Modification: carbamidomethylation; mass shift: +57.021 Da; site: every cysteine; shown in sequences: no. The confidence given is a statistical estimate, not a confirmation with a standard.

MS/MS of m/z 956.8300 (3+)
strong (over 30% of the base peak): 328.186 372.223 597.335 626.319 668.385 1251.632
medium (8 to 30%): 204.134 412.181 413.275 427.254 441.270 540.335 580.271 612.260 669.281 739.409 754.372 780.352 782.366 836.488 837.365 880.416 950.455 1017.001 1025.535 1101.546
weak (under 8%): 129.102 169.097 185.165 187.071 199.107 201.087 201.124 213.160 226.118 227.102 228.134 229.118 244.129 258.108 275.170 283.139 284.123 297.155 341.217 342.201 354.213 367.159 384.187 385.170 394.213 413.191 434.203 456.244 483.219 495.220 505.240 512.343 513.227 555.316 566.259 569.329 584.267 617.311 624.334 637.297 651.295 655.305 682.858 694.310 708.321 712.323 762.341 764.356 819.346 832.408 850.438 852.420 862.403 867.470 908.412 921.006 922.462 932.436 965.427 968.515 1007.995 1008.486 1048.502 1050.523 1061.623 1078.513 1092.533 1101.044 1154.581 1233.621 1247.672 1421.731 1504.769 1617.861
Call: VIDLVQPAPGAGEAEGLPEGTQAAGPAPAGK, probability 99%
Modified residues: none; Theoretical neutral mass: 2867.4665 Da; Precursor error: +0.6 ppm; Bonds covered: 19 of 30; Organism: Homo sapiens; Measured neutral mass: 2867.468 Da; Residues whose order the peaks leave open: V1-I2, P7-A8, P9-E13, A14-E15, G25-A27, G30-K31
Peaks accounted for: 1251.632: y_14, 626.319: y_14++, 372.223: y_4, 328.186: b_3, 597.335: y_7, 441.270: b_4, 540.335: b_5, 739.409: y_9, 1025.535: y_12, 1017.001: y_23++, 412.181: int. PGAGE, 413.275: a_4, 836.488: b_8, 1101.546: y_25++ 13C, 204.134: y_2, 483.219: int. PGAGEA, 617.311: y_14-H2O++, 227.102: int. PE, 226.118: int. QP, 1101.044: y_25++, 258.108: int. AGE, 456.244: int. DLVQ, 213.160: b_2, 512.343: a_5, 229.118: int. ID, 584.267: int. PEGTQA, 1233.621: y_14-H2O, 1421.731: y_16, 228.134: int. VQ, 297.155: int. QPA, 968.515: y_11, 185.165: a_2, 867.470: y_10, 342.201: int. IDL, 284.123: int. PEG, 385.170: int. PEGT, 1154.581: y_13, 1504.769: b_16, 513.227: int. PEGTQ, 199.107: int. PE-CO, 1008.486: y_23-NH3++, 354.213: y_4-H2O, 201.087: int. EA, 341.217: int. LVQ, 850.438: y_10-NH3, 275.170: y_3, 1247.672: b_13, 169.097: int. PA, 1007.995: y_23-H2O++, 129.102: y_1-H2O, 187.071: int. GE, 1092.533: y_25-NH3++, 283.139: int. PGAG, 682.858: y_15++, 201.124: int. ID-CO

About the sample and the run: Sampled organism(s): Homo sapiens. Fragmentation = HCD.